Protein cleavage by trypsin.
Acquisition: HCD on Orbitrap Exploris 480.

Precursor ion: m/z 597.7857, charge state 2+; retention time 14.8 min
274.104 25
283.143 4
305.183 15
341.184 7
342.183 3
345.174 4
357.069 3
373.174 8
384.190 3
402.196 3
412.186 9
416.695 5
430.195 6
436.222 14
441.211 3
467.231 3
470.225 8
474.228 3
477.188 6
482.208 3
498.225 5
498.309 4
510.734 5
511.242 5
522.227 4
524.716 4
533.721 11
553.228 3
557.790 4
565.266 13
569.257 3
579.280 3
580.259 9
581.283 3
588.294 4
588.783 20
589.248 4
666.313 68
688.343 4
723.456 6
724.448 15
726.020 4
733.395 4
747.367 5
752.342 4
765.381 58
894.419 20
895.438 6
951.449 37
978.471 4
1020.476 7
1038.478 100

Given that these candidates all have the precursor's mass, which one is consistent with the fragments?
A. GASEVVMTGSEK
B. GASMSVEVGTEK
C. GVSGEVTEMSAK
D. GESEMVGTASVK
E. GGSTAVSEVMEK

It is C, GVSGEVTEMSAK.

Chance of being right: 99%
Peak annotations: 274.104 [internal SGE], 283.143 [b4-H2O], 305.183 [y3], 373.174 [internal VSGE], 402.196 [a5], 412.186 [b5-H2O], 430.195 [b5], 436.222 [y4], 510.734 [y10-H2O^2], 565.266 [y5], 588.783 [precursor-H2O^2], 666.313 [y6], 747.367 [y7-H2O], 765.381 [y7], 894.419 [y8], 951.449 [y9], 1020.476 [y10-H2O], 1038.478 [y10]